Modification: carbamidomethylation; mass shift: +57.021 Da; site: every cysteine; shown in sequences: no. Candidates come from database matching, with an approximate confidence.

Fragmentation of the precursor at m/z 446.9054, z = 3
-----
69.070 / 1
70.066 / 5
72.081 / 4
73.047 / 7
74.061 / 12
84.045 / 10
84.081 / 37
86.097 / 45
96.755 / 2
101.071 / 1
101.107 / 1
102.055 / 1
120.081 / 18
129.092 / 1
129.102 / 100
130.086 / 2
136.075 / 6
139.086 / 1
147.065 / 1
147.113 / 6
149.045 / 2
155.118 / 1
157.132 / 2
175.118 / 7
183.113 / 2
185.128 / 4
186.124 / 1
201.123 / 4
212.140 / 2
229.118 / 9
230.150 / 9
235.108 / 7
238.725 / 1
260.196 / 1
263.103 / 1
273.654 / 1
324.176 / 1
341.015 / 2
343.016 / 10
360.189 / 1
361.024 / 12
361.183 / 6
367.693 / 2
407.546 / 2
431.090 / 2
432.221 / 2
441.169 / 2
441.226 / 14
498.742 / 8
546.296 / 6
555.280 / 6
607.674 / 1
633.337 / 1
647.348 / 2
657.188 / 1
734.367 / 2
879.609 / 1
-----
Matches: {"TKIDFSTGKGER": "high, 99%"}
Calculated monoisotopic mass: 1337.6939 Da
Precursor mass error: +0.3 ppm
Bond coverage: 8 of 11
Neutral mass: 1337.694 Da
Order taken from the database: T1-K2, G8-K9, G10-E11
Peak assignments:
74.06	a1
84.05	imm E-18
84.08	imm K-17
86.10	imm L/I
101.11	imm K
102.06	imm E
120.08	imm F
175.12	y1
212.14	b2-18
230.15	b2
273.65	y5^2+
324.18	y6^2+
361.18	y3
367.69	y7^2+
432.22	y8-18^2+
441.23	y8^2+
498.74	y9^2+
546.30	y5
555.28	y10^2+
647.35	y6
734.37	y7

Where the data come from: Species sampled: Trichoplax sp. H2. The sample: material: whole animals. The peptides come from proteins digested with trypsin. The spectra come from Q Exactive, and fragmentation was by HCD.